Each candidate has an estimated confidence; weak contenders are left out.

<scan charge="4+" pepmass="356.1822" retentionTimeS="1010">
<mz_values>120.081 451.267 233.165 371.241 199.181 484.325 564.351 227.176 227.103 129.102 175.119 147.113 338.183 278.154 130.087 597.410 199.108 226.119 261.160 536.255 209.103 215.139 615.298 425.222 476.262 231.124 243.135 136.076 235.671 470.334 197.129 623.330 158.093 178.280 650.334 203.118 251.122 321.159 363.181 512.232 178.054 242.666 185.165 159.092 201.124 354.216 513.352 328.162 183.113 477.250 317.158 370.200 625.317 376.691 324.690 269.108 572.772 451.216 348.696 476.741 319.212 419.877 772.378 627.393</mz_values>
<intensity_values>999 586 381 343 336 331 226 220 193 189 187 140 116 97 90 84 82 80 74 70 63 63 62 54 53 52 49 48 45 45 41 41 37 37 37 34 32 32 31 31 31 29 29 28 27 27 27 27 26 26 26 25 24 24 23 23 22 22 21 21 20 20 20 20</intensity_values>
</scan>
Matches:
- FLDKHMPQFMK 0.99
Calculated mass: 1420.6995 Da; Precursor mass error: +0.1 ppm; Matched intensity: 36%; Bonds covered: 5 of 10; Protein match: Oligoribonuclease, mitochondrial (Rexo2, Q9D8S4); Protein positions: 150-160; Species: Mus musculus; Residues the ladder does not order: F1-L2, D3-M6, P7-Q8
Annotated peaks: imm(F) (120.081); a(2) (233.165); y(1)-18 (129.102); y(1) (147.113); y(2) (278.154); y(1)-17 (130.087); b(2) (261.160); y(4)-17 (536.255); y(3) (425.222); b(5)-18 (623.330); y(5) (650.334); internal DKHM (512.232); y(5)-17^2+ (317.158); y(9)-17^2+ (572.772); b(6) (772.378)

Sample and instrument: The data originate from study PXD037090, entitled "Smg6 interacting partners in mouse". The biological source of the sample is Mus musculus. Proteins were proteolysed with trypsin. The instrument was LTQ Orbitrap Elite, and the fragmentation method was HCD.